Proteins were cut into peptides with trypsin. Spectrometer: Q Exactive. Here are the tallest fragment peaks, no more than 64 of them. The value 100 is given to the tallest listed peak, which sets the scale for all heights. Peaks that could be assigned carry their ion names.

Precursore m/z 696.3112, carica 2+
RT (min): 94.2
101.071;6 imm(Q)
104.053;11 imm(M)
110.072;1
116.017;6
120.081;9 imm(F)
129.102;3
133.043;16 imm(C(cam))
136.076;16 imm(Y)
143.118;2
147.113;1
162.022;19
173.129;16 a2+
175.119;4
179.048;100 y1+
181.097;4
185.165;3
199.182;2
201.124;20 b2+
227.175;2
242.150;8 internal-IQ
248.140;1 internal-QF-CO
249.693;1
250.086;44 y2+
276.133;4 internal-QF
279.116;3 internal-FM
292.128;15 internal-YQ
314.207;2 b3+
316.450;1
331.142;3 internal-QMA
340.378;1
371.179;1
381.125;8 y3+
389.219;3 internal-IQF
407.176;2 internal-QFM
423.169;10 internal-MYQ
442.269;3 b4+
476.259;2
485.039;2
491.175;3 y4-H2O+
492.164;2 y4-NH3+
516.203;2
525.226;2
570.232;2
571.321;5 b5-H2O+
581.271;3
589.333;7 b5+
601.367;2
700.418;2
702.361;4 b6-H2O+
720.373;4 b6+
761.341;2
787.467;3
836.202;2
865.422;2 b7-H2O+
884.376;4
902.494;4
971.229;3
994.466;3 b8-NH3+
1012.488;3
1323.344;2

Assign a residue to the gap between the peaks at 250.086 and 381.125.
A gap of 131.039 fits methionine (M), residue mass 131.040.

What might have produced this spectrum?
{"TVIQFMYQMAC(+57.02)": "99%"}

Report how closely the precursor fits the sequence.
The error is -0.4 ppm, given a calculated m/z of 696.3115.

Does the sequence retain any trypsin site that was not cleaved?
No, none.

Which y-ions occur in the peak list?
y1, y2 and y3.